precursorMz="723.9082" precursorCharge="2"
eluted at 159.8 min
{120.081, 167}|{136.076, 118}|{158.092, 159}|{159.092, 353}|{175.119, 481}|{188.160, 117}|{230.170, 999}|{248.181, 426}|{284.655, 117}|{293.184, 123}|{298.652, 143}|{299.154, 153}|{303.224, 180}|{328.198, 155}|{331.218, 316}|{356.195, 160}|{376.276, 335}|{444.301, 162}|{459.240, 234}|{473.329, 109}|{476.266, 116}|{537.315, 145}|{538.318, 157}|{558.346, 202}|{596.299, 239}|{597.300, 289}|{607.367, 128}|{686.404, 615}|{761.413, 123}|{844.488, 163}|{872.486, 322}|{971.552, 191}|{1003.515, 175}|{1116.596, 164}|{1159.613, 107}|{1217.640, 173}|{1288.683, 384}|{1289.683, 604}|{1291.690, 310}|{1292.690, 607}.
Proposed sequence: (tmt)-TLNQWVMGIR [99%]
Modified residues: a TMT 6/10/11-plex tag on the N-terminus | Mass error: +0.2 ppm | Explained intensity: 53% | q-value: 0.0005 | Source protein: Amyloid beta A4 precursor protein-binding family B member 1-interacting protein (APBB1IP, Q7Z5R6) | Protein positions: 406-415 | Organism: Homo sapiens | Measured neutral mass: 1445.802 Da
Matched peaks: 158.09 y1-NH3, 159.09 imm. W, 175.12 y1, 230.17 tag ion, 303.22 a1, 328.20 y3-NH3, 331.22 b1, 356.20 int LNQ, 444.30 b2, 459.24 y4-NH3, 476.27 y4, 558.35 b3, 686.40 b4, 761.41 y6, 844.49 a5, 872.49 b5, 971.55 b6, 1003.52 y8, 1116.60 y9, 1159.61 b8

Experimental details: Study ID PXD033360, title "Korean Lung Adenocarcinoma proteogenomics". The sample comes from Homo sapiens. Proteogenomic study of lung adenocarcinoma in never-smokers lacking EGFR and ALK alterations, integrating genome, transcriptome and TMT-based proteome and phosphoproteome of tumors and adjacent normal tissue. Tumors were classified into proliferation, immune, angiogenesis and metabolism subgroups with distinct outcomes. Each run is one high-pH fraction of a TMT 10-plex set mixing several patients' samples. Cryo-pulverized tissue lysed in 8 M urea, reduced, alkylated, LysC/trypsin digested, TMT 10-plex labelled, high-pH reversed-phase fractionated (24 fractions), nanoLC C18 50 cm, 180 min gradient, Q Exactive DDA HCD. Sample details: material: lung tissue; clinical group: never-smoker lung adenocarcinoma without EGFR or ALK alteration; extract: tryptic peptides, high-pH reversed-phase fraction, global proteome; fraction: 23. For digestion, trypsin was used. Spectra were acquired by HCD fragmentation; the instrument was Q Exactive.